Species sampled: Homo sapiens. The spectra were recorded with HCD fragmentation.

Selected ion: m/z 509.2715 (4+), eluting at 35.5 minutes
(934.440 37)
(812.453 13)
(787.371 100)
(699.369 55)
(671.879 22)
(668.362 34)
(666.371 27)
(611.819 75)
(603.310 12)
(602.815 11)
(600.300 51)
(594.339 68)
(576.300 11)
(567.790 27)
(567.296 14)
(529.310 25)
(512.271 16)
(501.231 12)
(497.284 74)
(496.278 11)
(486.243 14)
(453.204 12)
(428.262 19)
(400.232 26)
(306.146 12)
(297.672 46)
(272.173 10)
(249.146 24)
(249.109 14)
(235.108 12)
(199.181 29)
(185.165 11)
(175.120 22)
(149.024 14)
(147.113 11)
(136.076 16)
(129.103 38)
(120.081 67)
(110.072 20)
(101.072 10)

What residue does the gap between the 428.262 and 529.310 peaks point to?
The spacing of 101.048 matches threonine (T), whose residue mass is 101.048.

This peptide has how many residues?
19 amino acid residues.

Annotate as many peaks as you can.
m/z 175.120: y1
m/z 428.262: y4
m/z 529.310: y5
m/z 666.371: y6
m/z 512.271: y9++
m/z 576.300: y10++
m/z 611.819: y11++
m/z 668.362: y12++
m/z 501.231: b5
m/z 600.300: b6
m/z 699.369: b7
m/z 812.453: b8
m/z 567.296: y10-H2O++
m/z 567.790: y10-NH3++
m/z 602.815: y11-H2O++
m/z 603.310: y11-NH3++
m/z 101.072: a2
m/z 110.072: Imm-H

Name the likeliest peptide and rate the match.
AGDKEVVIAQNDKHTGPVR, confident, 99%
Probable co-eluting peptide: RQNSVSDFPPPAGR, 3+, precursor 509.93. Ions: y4 400.232, b4 486.243, y5 497.284, y6 594.339, b7 787.371, b8 934.440